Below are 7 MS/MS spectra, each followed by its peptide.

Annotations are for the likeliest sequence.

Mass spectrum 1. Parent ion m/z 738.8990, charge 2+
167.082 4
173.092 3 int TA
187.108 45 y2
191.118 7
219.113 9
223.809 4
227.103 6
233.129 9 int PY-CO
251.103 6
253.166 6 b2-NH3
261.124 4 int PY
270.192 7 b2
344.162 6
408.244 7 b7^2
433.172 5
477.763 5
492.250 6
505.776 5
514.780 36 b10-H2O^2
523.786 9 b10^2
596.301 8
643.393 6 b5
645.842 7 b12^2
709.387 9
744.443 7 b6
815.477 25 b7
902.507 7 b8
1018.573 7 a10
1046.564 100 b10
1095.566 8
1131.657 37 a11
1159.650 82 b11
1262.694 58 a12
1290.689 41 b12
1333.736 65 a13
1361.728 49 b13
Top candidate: IRLPYTASSGLMAP [99%]
Chemical formula: C66H109N17O19S
Monoisotopic mass: 1475.7806 Da
Error: +1.9 ppm
Share of listed intensity explained: 88%

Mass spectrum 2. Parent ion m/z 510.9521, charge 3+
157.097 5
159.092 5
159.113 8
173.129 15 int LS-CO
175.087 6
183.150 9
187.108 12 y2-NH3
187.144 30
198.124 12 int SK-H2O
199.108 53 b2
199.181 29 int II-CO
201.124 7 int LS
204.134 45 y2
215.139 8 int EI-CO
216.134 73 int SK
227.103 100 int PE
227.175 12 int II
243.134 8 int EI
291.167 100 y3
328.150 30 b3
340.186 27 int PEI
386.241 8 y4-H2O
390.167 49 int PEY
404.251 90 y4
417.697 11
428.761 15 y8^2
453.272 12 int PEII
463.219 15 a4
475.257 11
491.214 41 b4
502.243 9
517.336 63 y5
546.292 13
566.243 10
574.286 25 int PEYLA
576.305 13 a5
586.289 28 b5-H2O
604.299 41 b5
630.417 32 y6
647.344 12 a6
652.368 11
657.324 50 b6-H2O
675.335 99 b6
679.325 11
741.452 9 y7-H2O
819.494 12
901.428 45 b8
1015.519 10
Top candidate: TPEYLAPEIILSKG [99%]
Chemical formula: C71H115N15O22
Monoisotopic mass: 1529.8341 Da
Error: +0.2 ppm
Share of listed intensity explained: 88%

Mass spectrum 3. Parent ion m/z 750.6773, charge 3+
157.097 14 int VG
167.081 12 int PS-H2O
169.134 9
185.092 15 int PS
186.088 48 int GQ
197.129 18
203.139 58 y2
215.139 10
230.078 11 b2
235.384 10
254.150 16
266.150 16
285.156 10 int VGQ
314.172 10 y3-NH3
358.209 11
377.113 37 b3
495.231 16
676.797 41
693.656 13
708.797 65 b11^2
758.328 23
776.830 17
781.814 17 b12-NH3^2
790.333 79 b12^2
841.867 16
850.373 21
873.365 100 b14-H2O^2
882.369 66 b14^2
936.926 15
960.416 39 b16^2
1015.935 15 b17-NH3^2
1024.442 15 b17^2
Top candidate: DNM(+15.99)YKRSNEFDYPSVGQLA [90%]
Chemical formula: C97H144N26O34S
Monoisotopic mass: 2249.0059 Da
Error: +1.9 ppm
Share of listed intensity explained: 71%

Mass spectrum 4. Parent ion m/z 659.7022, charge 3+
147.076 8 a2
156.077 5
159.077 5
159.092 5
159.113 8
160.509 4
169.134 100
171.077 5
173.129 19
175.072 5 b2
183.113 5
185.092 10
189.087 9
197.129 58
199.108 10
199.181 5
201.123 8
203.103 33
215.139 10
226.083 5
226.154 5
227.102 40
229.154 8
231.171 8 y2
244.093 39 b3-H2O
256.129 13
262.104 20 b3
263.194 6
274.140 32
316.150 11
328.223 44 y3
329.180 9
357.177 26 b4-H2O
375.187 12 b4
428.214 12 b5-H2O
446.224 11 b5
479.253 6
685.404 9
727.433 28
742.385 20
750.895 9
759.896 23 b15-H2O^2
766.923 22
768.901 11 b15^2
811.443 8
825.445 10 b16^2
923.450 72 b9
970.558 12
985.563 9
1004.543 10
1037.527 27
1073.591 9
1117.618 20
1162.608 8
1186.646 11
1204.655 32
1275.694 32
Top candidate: SSSIASFKDPKISTSLPVL [90%]
Chemical formula: C89H149N21O29
Monoisotopic mass: 1976.0830 Da
Error: +0.9 ppm
Share of listed intensity explained: 30%

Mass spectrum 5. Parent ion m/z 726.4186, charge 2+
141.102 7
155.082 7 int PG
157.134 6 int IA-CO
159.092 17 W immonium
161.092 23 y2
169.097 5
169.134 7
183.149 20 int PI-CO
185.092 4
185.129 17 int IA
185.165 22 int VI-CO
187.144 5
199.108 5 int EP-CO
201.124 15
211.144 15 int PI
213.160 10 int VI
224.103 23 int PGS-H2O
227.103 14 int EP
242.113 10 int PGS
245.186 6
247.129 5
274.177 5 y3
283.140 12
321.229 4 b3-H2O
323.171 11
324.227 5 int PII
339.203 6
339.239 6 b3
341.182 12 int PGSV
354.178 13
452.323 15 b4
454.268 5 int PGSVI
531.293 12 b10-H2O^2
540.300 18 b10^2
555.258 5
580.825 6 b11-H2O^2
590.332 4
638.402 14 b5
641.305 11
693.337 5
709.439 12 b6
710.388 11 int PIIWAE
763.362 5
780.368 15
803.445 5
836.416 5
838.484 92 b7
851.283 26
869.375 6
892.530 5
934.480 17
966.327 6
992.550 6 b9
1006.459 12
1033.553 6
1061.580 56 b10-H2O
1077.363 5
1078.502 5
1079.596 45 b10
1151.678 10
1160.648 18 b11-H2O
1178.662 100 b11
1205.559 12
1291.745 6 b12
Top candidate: KPIIWAEPGSVIAA [99%]
Chemical formula: C69H110N16O18
Monoisotopic mass: 1450.8184 Da
Error: +2.9 ppm
Share of listed intensity explained: 71%

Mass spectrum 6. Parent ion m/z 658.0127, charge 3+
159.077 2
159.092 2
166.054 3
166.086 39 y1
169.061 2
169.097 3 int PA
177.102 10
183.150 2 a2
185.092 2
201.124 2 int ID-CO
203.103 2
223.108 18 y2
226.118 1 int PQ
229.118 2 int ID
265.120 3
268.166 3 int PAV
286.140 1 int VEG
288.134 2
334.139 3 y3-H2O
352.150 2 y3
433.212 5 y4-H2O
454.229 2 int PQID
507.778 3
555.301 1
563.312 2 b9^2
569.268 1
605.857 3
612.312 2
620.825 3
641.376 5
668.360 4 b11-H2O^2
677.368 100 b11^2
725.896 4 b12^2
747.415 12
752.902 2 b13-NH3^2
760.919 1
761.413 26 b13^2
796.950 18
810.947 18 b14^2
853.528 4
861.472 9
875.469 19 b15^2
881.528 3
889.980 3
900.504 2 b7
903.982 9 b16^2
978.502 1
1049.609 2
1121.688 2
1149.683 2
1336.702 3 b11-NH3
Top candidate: LPETFRRPQIDPAVEGF [99%]
Chemical formula: C90H138N24O26
Monoisotopic mass: 1971.0214 Da
Error: -2.6 ppm
Share of listed intensity explained: 72%

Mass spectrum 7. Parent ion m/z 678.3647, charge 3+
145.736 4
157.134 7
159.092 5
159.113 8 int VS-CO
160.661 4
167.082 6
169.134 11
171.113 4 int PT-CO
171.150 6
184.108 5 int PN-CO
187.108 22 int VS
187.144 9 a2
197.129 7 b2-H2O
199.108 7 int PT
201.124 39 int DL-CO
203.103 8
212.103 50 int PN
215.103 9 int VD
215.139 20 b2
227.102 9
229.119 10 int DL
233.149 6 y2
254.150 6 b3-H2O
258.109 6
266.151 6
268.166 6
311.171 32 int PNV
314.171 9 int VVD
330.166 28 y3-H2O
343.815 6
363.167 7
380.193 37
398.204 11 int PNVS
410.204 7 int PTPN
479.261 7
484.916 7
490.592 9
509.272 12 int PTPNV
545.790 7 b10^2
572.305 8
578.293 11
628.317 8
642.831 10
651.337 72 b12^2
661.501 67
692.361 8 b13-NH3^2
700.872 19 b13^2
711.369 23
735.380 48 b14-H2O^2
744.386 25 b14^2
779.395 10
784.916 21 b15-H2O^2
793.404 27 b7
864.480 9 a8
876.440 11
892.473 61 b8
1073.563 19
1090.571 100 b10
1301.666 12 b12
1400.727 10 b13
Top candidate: LTGM(+15.99)AFRVPTPNVSVVDLT [90%]
Chemical formula: C90H149N23O28S
Monoisotopic mass: 2032.0663 Da
Error: +2.9 ppm
Share of listed intensity explained: 69%

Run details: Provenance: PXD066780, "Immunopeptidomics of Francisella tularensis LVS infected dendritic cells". No protease digestion was performed before the peptides were measured. The instrument in this experiment was Q Exactive.